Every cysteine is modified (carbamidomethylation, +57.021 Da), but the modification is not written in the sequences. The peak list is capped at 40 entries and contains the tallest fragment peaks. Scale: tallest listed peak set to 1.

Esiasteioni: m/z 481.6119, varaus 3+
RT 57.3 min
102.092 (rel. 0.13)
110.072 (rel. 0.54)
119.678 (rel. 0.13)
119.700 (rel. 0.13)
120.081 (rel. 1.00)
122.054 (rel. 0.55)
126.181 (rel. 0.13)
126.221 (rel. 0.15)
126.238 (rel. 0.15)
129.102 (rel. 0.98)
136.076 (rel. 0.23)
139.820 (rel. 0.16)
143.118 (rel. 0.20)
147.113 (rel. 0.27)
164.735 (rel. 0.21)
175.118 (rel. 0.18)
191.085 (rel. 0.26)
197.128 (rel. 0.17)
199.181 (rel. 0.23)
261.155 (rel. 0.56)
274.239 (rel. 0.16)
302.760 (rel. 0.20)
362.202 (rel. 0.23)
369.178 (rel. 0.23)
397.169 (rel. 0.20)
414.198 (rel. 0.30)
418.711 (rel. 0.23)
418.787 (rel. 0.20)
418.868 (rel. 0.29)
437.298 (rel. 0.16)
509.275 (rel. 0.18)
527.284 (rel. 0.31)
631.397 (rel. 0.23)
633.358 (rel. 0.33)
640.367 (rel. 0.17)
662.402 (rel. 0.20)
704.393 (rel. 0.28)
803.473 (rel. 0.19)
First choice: QADVIIVAGTLTNK (confidence 70%) or QADVLIVAGTLTNK (confidence 25%)
The I/L forms fit the peaks equally well.
Precursor neutral mass: 1441.814 Da
Labelled peaks (top candidate): {"129.102": "y_1-H2O", "147.113": "y_1", "261.155": "y_2", "362.202": "y_3", "397.169": "b_4-NH3", "414.198": "b_4", "509.275": "b_5-H2O", "527.284": "b_5", "633.358": "y_6", "640.367": "b_6", "704.393": "y_7"}

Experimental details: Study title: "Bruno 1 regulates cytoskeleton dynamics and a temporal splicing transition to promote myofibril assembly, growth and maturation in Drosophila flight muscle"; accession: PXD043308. The sample is from Drosophila melanogaster. Conditions of this sample: material: flight muscle. Digestion protease: trypsin. The instrument in this experiment was Q Exactive HF; ions were fragmented by HCD.